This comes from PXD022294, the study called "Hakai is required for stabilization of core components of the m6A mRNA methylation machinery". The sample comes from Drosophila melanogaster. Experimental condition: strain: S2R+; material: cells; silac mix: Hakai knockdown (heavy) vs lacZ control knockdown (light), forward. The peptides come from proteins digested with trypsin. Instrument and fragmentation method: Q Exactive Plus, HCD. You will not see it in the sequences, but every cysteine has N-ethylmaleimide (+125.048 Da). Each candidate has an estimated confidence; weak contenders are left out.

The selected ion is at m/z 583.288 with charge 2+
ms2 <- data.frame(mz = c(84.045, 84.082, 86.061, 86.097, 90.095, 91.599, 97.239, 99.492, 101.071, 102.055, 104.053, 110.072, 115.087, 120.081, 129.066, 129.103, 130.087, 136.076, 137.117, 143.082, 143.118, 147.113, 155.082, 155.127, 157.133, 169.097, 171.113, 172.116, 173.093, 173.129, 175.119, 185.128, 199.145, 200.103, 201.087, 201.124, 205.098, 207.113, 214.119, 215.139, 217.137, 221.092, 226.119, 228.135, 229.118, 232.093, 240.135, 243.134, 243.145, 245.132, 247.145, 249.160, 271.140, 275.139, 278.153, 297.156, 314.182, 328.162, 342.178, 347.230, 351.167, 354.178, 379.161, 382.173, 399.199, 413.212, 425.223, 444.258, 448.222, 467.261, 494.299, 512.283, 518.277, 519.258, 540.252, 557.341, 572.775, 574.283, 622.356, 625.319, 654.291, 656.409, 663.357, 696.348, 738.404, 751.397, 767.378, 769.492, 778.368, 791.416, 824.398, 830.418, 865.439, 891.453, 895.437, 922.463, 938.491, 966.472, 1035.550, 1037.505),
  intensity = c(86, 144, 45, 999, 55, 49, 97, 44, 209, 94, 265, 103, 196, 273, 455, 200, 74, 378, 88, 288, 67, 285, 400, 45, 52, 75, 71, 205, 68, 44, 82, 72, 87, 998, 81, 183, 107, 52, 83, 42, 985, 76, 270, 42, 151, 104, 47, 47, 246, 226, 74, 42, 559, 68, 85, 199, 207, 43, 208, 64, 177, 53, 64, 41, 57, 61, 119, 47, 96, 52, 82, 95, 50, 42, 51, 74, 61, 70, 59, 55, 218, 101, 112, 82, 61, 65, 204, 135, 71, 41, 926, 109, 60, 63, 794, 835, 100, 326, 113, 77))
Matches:
1) GAAAAGLNDFMK - high, 99%
Modified residues: none; Monoisotopic mass: 1164.5597 Da; Matched intensity: 53%; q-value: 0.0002; Order not shown by the fragments: G1-A2
Fragment annotation: {"84.082": "imm K-NH3", "86.097": "imm L/I", "101.071": "a2", "104.053": "imm M", "115.087": "int. AA-CO", "120.081": "imm F", "129.066": "b2", "129.103": "y1-H2O", "130.087": "y1-NH3", "143.082": "int. AA", "143.118": "int. GL-CO", "147.113": "y1", "171.113": "int. GL", "200.103": "b3", "214.119": "int. AAA", "228.135": "int. LN", "243.145": "a4", "271.140": "b4", "278.153": "y2", "314.182": "a5", "342.178": "b5", "399.199": "b6", "425.223": "y3", "448.222": "y8²⁺", "512.283": "b7", "519.258": "y10²⁺", "540.252": "y4", "574.283": "precursor-H2O²⁺", "654.291": "y5", "767.378": "y6", "824.398": "y7", "895.437": "y8", "966.472": "y9", "1037.505": "y10"}